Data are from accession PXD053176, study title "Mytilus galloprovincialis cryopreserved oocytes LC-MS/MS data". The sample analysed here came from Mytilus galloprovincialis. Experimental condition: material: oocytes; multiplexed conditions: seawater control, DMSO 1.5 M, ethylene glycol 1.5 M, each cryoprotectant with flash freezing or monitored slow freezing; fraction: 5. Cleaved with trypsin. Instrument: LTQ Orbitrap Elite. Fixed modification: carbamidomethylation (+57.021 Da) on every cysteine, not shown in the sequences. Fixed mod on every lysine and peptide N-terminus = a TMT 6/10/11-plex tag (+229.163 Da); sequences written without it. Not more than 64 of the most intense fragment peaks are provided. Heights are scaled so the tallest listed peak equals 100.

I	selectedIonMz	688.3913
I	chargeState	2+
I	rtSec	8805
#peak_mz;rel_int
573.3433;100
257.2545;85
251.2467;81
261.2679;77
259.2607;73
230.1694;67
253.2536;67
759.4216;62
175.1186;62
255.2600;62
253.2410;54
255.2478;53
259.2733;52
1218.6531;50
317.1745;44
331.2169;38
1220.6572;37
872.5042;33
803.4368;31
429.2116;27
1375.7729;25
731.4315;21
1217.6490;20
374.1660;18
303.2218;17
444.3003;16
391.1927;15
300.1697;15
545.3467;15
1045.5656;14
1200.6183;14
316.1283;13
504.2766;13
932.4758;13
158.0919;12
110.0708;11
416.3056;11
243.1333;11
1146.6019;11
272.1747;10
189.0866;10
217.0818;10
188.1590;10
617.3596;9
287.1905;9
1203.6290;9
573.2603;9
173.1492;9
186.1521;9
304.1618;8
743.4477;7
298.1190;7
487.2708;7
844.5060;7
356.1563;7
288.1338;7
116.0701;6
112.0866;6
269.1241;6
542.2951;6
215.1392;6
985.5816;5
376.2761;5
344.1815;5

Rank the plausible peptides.
TIEWLISER
Reliability: 0.99

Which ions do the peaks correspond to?
112.0866 [imm. R-NH3]; 158.0919 [y1-NH3]; 175.1186 [y1]; 230.1694 [intact tag]; 303.2218 [a1]; 304.1618 [y2]; 331.2169 [b1]; 374.1660 [y3-NH3]; 391.1927 [y3]; 416.3056 [a2]; 429.2116 [internal IEW]; 444.3003 [b2]; 504.2766 [y4]; 542.2951 [internal IEWL]; 545.3467 [a3]; 573.3433 [b3]; 617.3596 [y5]; 731.4315 [a4]; 759.4216 [b4]; 803.4368 [y6]; 844.5060 [a5]; 872.5042 [b5]; 932.4758 [y7]; 985.5816 [b6]; 1045.5656 [y8]; 1375.7729 [p]

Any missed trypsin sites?
No, none.